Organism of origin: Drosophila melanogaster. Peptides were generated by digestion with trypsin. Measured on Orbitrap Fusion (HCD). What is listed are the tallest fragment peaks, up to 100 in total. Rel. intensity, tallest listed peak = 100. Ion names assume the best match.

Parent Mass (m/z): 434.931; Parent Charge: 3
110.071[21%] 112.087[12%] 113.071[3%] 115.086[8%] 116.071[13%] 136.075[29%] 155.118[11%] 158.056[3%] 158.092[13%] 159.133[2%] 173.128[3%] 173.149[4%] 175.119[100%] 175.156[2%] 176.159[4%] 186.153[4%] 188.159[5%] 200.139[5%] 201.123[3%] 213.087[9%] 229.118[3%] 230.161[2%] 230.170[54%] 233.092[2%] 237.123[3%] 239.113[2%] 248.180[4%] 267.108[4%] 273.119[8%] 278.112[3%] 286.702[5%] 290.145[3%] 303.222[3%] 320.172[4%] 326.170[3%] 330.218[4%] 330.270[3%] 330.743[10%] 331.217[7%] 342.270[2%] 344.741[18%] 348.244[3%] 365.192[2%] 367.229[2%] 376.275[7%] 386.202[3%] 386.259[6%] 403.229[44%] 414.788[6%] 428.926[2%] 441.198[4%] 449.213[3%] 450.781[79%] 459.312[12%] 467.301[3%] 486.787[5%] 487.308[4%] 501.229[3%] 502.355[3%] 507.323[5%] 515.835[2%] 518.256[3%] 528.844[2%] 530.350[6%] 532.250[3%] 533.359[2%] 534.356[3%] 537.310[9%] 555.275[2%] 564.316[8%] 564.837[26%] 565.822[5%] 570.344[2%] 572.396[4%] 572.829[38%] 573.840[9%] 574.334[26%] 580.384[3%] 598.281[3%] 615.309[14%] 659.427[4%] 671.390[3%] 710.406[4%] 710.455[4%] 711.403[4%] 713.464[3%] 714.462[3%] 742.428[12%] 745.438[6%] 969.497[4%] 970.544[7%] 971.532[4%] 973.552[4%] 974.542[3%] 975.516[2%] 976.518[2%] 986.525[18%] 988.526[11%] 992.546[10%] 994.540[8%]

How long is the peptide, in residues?
7 amino acid residues.

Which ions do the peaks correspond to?
m/z 175.119: y1 +R
m/z 290.145: y2 +D
m/z 403.229: y3 +L
m/z 518.256: y4 +D
m/z 615.309: y5 +P
m/z 486.787: y6++ +K(+229.16)
m/z 331.217: b1 +(+229.16)-T
m/z 344.741: b2++ +K(+229.16)
m/z 450.781: b4++ +PD
m/z 507.323: b5++ +L
m/z 564.837: b6++ +D
m/z 158.092: y1-NH3
m/z 273.119: y2-NH3
m/z 386.202: y3-NH3
m/z 501.229: y4-NH3
m/z 598.281: y5-NH3
m/z 303.222: a1
m/z 428.926: prec-H2O+++
m/z 326.170: internal-PDL
m/z 441.198: internal-PDLD
m/z 570.344: internal-K(+229.16)PD
m/z 112.087: imm R-NH3
m/z 230.170: tag ion

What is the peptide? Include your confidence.
- (+229.16)-TK(+229.16)PDLDR, confident